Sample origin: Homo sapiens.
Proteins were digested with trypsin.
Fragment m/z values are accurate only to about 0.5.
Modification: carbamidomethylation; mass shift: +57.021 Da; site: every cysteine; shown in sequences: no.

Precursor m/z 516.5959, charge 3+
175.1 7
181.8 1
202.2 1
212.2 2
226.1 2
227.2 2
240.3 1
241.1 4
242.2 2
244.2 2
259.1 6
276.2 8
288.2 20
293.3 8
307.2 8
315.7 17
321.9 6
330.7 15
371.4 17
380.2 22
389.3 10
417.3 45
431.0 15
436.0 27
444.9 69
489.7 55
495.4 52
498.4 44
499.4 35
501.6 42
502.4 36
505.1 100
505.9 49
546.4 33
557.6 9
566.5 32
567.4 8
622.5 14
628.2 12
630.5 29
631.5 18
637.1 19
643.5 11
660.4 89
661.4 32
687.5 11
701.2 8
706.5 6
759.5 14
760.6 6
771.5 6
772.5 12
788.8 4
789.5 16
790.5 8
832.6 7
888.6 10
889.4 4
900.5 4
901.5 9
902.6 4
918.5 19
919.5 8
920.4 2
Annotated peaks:
175.1  y1
288.2  y2
417.3  y3
546.4  y4
660.4  y5
330.7  y5^2+
789.5  y6
918.5  y7
637.1  y10^2+
701.2  y11^2+
276.2  b2
389.3  b3
502.4  b4
630.5  b5
315.7  b5^2+
759.5  b6
380.2  b6^2+
888.6  b7
444.9  b7^2+
501.6  b8^2+
566.5  b9^2+
687.5  b11^2+
771.5  y6-H2O
900.5  y7-H2O
259.1  b2-NH3
371.4  b6-H2O^2+
436.0  b7-H2O^2+
661.4  y5 isotope
760.6  b6 isotope
790.5  y6 isotope
889.4  b7 isotope
919.5  y7 isotope
Proposed peptides:
- M[+15.9949]KLLQEENEELR - firm
Modifications: oxidation on M1 | Chemical formula: C64H110N18O24S | Calculated mass: 1546.7661 Da | Bond coverage: 11 of 11 | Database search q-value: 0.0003 | Protein: Tight junction-associated protein 1 (TJAP1, Q5JTD0) | Order not shown by the fragments: none